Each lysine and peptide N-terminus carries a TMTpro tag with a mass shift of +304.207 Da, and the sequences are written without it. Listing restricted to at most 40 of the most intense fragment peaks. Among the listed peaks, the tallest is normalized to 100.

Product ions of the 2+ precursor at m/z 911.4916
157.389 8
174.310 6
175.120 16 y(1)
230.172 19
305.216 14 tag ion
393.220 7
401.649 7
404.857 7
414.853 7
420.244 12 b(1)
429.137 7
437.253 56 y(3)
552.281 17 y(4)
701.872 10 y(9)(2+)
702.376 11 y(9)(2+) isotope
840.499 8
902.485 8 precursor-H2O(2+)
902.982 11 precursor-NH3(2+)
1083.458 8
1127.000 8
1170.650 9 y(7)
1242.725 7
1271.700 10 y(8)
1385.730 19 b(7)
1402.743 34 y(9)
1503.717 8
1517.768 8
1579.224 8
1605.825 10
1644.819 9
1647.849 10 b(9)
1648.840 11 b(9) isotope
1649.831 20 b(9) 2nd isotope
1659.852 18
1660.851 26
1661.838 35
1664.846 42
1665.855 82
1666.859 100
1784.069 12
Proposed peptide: DMTGKEDVYR [confident, 99%]
Molecular formula: C66[13C]14H130N16[15N]4O25S
Monoisotopic mass: 1820.9588 Da
Precursor error: +5.4 ppm
Explained intensity: 37%
Bonds covered: 6 of 9
Organism: Mus musculus
Precursor neutral mass: 1820.969 Da

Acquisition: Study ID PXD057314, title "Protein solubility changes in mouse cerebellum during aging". The analysed material came from Mus musculus. The study examines how protein solubility in mouse cerebellum changes with age, profiling soluble and insoluble (insolubilome) tissue fractions. Samples were pooled in one 18-plex TMT set, and each run is one basic pH reverse phase fraction of that pooled mix. Recorded for this sample: run type: fraction series; material: cerebellum; fraction: 64. Protease for the digest: trypsin. Acquisition: HCD on Orbitrap Exploris 480.